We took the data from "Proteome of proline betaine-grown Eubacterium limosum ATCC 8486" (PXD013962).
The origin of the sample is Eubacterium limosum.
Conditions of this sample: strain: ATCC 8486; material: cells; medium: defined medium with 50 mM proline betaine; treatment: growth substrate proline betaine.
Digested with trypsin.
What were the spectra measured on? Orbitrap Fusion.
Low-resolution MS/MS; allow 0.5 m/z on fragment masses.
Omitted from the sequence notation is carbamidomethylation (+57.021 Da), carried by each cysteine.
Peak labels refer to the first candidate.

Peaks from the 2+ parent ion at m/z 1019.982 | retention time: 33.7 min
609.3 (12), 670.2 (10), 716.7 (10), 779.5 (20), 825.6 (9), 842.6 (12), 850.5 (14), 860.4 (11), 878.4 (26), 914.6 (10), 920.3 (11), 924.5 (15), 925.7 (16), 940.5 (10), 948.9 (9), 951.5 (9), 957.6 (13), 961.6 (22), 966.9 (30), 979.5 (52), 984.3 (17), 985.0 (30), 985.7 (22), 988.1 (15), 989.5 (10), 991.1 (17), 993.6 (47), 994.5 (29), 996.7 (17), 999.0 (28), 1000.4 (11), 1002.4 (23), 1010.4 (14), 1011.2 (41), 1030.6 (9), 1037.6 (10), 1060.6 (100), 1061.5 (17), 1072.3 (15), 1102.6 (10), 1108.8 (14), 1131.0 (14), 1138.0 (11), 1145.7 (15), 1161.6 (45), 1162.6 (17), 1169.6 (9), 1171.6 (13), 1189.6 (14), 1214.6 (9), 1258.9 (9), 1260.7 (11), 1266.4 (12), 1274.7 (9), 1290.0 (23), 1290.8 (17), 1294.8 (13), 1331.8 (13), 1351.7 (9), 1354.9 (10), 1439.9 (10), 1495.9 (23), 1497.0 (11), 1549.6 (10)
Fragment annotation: y5 = 609.3, y7 = 779.5, y8 = 850.5, b8-H2O = 860.4, b8 = 878.4, b9 = 979.5, precursor-H2O++ = 1011.2, y10 = 1060.6, y10 13C = 1061.5, y11 = 1161.6, y11 13C = 1162.6, b11-H2O = 1171.6, b11 = 1189.6, b12 = 1260.7, y12 = 1274.7, y13 = 1331.8
Suggested sequence: CIDTSMGLTPLAGLEM(ox)GTR [99%]
Elemental formula: C83H143N23O30S3 | Calculated mass: 2037.9533 Da | Backbone bonds with an ion: 7 of 18 | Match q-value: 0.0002 | Source protein: Acetate kinase (ackA, A0AAC9QVB0) | Residues: 223-241 | Organism: Eubacterium limosum | Precursor neutral mass: 2037.949 Da | Order not shown by the fragments: C1-M6, P10-L11, G13-L14, E15-R19